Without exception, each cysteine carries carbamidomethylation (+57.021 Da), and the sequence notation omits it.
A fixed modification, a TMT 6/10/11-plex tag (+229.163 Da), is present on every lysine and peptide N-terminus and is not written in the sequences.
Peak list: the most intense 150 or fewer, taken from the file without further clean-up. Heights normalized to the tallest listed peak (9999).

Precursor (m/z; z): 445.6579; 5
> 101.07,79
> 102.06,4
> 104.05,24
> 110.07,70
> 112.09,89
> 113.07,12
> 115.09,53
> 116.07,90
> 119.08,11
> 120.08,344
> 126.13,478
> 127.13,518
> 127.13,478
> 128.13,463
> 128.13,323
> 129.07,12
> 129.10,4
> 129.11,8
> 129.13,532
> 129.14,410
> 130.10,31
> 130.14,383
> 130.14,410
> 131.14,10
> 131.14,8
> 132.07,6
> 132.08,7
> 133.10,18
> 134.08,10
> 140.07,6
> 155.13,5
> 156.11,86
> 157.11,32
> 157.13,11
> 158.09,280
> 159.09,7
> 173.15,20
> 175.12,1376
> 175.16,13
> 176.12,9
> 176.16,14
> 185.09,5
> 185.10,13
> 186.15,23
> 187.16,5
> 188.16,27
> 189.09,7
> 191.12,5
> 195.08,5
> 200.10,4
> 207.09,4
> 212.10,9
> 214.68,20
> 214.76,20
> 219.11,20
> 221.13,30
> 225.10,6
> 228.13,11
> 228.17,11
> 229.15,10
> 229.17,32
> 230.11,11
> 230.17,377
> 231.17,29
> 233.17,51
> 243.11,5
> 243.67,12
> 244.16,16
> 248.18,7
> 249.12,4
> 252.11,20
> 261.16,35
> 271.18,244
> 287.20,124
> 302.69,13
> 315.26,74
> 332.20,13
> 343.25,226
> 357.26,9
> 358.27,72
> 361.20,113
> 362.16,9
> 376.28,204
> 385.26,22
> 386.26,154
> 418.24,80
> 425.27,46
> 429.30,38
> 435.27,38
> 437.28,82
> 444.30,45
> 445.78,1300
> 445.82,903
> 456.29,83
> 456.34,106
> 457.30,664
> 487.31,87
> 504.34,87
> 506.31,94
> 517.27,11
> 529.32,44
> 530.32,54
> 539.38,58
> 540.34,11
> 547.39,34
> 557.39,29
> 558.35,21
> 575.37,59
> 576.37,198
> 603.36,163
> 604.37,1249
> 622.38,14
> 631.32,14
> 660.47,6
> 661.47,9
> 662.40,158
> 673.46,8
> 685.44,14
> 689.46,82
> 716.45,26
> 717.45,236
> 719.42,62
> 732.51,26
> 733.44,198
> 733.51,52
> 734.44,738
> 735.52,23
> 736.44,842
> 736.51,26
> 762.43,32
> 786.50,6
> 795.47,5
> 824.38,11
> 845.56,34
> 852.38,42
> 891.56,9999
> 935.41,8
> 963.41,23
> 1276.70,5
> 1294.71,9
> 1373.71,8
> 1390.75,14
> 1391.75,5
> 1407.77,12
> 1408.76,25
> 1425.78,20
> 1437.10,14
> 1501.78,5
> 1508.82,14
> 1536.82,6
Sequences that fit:
- LITQTFSHHNQLAQK (prob. 60%)
Measured neutral mass: 2223.253 Da
Marked peaks: 376.28 y1, 504.34 y2, 575.37 y3, 343.25 b1, 456.34 b2, 557.39 b3, 685.44 b4, 786.50 b5, 1294.71 b9, 1408.76 b10, 1536.82 b11, 358.27 y1-H2O, 487.31 y2-NH3, 244.16 y2-NH3^2, 558.35 y3-NH3, 539.38 b3-H2O, 1276.70 b9-H2O, 1390.75 b10-H2O, 315.26 a1, 1508.82 a11, 101.07 imm Q, 110.07 imm H, 120.08 imm F, 230.17 whole tag, 126.13 tag reporter, 127.13 tag reporter, 127.13 tag reporter, 128.13 tag reporter, 128.13 tag reporter, 129.13 tag reporter, 129.14 tag reporter, 130.14 tag reporter, 130.14 tag reporter, 131.14 tag reporter, 131.14 tag reporter, 231.17 whole tag M+1, 1391.75 b10-H2O M+1

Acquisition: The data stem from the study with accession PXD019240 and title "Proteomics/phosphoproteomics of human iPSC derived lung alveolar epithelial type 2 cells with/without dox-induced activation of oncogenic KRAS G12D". Sample: Homo sapiens. Sample details: strain: iPSC line with NKX2-1 GFP and SFTPC tdTomato reporters; material: iPSC-derived alveolar epithelial type 2 cells; genotype: doxycycline-inducible KRAS G12D in AAVS1; extract: whole proteome; tmt mix: doxycycline vs vehicle. Protease for the digest: trypsin. Instrument: Q Exactive HF-X. These are deconvoluted peaks, so an ion of higher charge, the precursor included, can appear at its 1+ m/z.